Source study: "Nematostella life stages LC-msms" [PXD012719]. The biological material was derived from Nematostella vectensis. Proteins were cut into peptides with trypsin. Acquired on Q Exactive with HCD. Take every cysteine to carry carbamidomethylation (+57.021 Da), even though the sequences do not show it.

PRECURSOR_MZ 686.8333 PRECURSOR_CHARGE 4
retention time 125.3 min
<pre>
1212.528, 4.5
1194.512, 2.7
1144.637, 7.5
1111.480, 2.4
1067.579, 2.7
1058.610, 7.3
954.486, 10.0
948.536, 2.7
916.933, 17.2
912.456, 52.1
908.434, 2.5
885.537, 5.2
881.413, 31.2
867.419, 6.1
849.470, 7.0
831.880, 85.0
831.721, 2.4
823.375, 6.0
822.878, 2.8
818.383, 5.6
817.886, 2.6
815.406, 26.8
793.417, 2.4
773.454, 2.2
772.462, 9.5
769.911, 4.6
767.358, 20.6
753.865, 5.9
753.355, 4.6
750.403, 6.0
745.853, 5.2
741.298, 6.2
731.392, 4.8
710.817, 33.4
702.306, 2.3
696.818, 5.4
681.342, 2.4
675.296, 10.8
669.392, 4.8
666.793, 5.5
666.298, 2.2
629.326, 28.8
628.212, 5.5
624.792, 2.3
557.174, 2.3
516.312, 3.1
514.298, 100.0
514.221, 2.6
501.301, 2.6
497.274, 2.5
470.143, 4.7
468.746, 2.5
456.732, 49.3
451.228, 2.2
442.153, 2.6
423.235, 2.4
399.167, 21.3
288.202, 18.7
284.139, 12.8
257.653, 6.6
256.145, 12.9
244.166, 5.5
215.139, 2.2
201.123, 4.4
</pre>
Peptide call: GDCHSAIEQLTHAIEVAPWDPELR (very high)
Modifications: only the fixed ones; Calculated monoisotopic mass: 2743.3024 Da; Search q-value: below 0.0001; Protein's organism: Nematostella vectensis; Observed mass: 2743.304 Da
What each peak is: 288.202 y2 | 514.298 y4 | 257.653 y4(2+) | 629.326 y5 | 815.406 y6 | 912.456 y7 | 456.732 y7(2+) | 470.143 b4 | 557.174 b5 | 628.212 b6 | 741.298 b7 | 1111.480 b10 | 1212.528 b11 | 675.296 b12(2+) | 710.817 b13(2+) | 767.358 b14(2+) | 831.880 b15(2+) | 881.413 b16(2+) | 916.933 b17(2+) | 497.274 y4-NH3 | 1194.512 b11-H2O | 666.298 b12-H2O(2+) | 702.306 b13-NH3(2+) | 822.878 b15-H2O(2+) | 442.153 a4 | 215.139 LT internal | 256.145 PW-CO internal | 284.139 PW internal | 399.167 PWD internal | 423.235 LTHA internal | 451.228 HAIE internal